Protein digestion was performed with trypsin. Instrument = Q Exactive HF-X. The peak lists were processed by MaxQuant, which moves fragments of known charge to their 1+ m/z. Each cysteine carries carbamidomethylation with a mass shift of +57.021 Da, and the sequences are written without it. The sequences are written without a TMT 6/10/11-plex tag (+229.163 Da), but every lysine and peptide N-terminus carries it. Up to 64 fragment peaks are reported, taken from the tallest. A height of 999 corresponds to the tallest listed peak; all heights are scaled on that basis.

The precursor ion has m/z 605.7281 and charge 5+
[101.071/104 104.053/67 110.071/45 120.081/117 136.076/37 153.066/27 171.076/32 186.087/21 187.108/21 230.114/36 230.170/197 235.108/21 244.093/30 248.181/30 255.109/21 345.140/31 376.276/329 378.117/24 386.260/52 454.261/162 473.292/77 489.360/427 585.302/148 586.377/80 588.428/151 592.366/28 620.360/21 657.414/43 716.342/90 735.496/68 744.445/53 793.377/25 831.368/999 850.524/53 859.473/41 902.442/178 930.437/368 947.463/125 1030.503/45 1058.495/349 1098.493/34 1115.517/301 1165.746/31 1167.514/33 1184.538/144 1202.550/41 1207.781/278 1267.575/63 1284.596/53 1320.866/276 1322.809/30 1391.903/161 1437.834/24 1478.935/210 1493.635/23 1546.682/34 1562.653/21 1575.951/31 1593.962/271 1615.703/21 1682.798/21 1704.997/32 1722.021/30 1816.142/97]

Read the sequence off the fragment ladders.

Charge 5+ and m/z 605.7281 put the neutral mass of the precursor at 3023.604 Da.

Starting from water plus a proton (19.018), the y series reads from the C-terminus:
y1 376.276: +357.258 = K(+229.16)
y2 489.360: +113.084 = L/I
y3 588.428: +99.068 = V
y4 735.496: +147.068 = F
y5 850.524: +115.028 = D
y6 1207.781: +357.257 = K(+229.16)
y7 1320.866: +113.085 = L/I
y8 1391.903: +71.037 = A
y9 1478.935: +87.032 = S
y10 1593.962: +115.027 = D
y11 1722.021: +128.059 = Q
Delta (MH+ - last y): 1302.59 = an unread stretch

b series, N-terminal residue first, counted from a proton (1.007):
b2 454.261: +453.254 = a mass that would fit H + S, after taking off the terminal +229.16
b3 585.302: +131.041 = M
b4 716.342: +131.040 = M
b5 831.368: +115.026 = D
b6 930.437: +99.069 = V
b7 1058.495: +128.058 = Q
b8 1115.517: +57.022 = G
b9 1202.550: +87.033 = S
b(n) 1546.682: +344.132 = an unread stretch

b 1202.550 plus y 1722.021 differs from the neutral mass plus two protons by 101.05 = T

Reading, N- to C-terminus: [gap 453.254]MMDVQGSTQDSALKDFVLK (unresolved stretches are given as masses). Read L as L or I.

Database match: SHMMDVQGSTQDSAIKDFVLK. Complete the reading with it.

Gap 453.254 -> [TMT6plex]-SH (453.254)
Peptide mass: 3023.603 Da (calculated).

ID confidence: confident
Matched peaks: imm Q = 101.071, imm M = 104.053, imm H = 110.071, imm F = 120.081, int. QG = 186.087, int. TQ = 230.114, cleaved tag = 230.170, int. QD = 244.093, int. TQD = 345.140, y1 = 376.276, int. MMD = 378.117, b2 = 454.261, int. KD = 473.292, y2 = 489.360, b3 = 585.302, int. IKD = 586.377, y3 = 588.428, int. KDF = 620.360, int. AIKD = 657.414, b4 = 716.342, y4 = 735.496, b5 = 831.368, y5 = 850.524, a6 = 902.442, b6 = 930.437, a7 = 1030.503, b7 = 1058.495, b8-NH3 = 1098.493, b8 = 1115.517, b9-H2O = 1184.538, b9 = 1202.550, y6 = 1207.781, y7 = 1320.866, y8 = 1391.903, y9 = 1478.935, b12 = 1546.682, y10-H2O = 1575.951, y10 = 1593.962, b13-H2O = 1615.703, y11-NH3 = 1704.997, y11 = 1722.021